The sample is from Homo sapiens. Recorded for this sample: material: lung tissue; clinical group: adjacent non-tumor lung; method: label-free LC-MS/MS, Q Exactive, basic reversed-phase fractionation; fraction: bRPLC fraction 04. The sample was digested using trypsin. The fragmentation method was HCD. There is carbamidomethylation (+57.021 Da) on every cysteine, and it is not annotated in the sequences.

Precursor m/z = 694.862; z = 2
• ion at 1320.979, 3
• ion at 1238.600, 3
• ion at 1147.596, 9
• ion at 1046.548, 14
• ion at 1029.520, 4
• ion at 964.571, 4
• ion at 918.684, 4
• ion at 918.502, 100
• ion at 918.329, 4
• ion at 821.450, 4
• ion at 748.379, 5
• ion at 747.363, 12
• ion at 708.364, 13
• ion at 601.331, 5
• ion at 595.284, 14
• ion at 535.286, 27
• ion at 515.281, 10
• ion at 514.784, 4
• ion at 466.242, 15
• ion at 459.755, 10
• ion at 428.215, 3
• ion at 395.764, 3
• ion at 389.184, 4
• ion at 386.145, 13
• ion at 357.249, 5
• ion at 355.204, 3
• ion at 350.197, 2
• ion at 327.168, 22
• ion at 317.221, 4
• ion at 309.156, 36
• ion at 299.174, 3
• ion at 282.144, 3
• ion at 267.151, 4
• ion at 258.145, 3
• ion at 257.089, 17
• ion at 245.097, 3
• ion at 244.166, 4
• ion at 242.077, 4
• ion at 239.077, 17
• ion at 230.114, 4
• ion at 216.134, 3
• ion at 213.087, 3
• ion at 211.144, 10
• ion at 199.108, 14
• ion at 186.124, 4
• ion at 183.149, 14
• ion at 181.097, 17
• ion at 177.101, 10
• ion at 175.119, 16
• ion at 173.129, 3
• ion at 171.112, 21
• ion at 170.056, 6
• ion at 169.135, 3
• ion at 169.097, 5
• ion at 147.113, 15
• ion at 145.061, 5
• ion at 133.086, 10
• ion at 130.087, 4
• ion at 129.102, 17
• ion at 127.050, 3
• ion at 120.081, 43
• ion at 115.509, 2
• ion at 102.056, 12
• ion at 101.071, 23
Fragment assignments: y8 = 918.502, Imm-F = 120.081, internal PTQ-18 = 309.156, Imm-Q = 101.071, internal PTQ = 327.168, y1 = 175.119, y4 = 466.242, y5 = 595.284, y9 = 1046.548, y6 = 708.364, Imm-E = 102.056, y8(2+) = 459.755, y10 = 1147.596, b1 = 145.061, y9-17 = 1029.520, y9-18(2+) = 514.784, y7 = 821.450
Sequence: (+43.01)-TPTQPLLESGFR 0.99
Mods: carbamylation on the N-terminus
Elemental formula: C61H97N17O20
Theoretical neutral mass: 1387.7096 Da
Intensity explained: 50%
Cleavages seen: 9 of 11
Protein match: Tensin-1 (TNS1, Q9HBL0)
Measured neutral mass: 1387.709 Da
Residues whose order the peaks leave open: S9-F11